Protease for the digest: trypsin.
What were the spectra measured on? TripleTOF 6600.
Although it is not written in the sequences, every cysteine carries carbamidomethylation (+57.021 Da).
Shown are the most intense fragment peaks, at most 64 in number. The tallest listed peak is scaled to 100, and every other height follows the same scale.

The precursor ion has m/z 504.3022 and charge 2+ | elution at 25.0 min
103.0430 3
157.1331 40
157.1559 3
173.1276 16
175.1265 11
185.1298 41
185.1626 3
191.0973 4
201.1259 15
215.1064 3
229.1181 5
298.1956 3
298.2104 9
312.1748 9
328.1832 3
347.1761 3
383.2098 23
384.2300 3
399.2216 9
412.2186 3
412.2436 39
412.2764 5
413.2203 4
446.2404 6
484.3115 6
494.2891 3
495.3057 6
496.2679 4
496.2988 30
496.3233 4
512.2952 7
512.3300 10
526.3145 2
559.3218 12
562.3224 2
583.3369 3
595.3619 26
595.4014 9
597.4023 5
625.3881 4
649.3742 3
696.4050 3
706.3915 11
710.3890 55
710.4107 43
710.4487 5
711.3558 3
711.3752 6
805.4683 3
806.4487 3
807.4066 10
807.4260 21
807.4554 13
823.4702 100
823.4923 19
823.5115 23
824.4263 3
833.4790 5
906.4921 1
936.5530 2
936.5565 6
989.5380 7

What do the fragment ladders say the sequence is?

The precursor's neutral mass is 1006.590 Da, given m/z 504.3022 and charge 2+.

Series: y; read from: C-terminus; start: water plus a proton (19.018):
y2 312.1748: +293.1570 = maybe H + R; order not shown
y3 383.2098: +71.0350 = A
y4 496.2988: +113.0890 = L/I
y5 595.3619: +99.0631 = V
y6 710.3890: +115.0271 = D
y7 823.4702: +113.0812 = L/I
y8 936.5565: +113.0863 = L/I
From the last y ion to the intact peptide (MH+): 71.04 = A

b series, N-terminal end first, starting from the mass of a proton (1.007):
b2 185.1298: +184.1225 = maybe A + L/I; order not shown
b3 298.2104: +113.0806 = L/I
b5 512.2952: +214.0848 = maybe D + V; order not shown
b6 625.3881: +113.0929 = L/I
b8 833.4790: +208.0909 = maybe A + H; order not shown
From the final b ion to the whole peptide (MH+ minus water): 156.11 = R

Across the two ladders, b 833.4790 to the complement of y 312.1748: 137.05 = H

We match the spectrum to AIIDVLAHR, calculated mass 1006.592 Da. Telling L from I takes more than these masses.

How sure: 0.99
Fragment assignments:
  823.4702 y7
  710.3890 y6
  185.1298 b2
  157.1331 a2
  412.2436 y7++
  496.2988 y4
  595.3619 y5
  383.2098 y3
  399.2216 int. DVLA
  312.1748 y2
  298.2104 b3
  512.2952 b5
  484.3115 a5
  936.5565 y8
  229.1181 int. ID
  833.4790 b8
  625.3881 b6
  494.2891 b5-H2O
  806.4487 y7-NH3
  328.1832 int. IDV
  805.4683 y7-H2O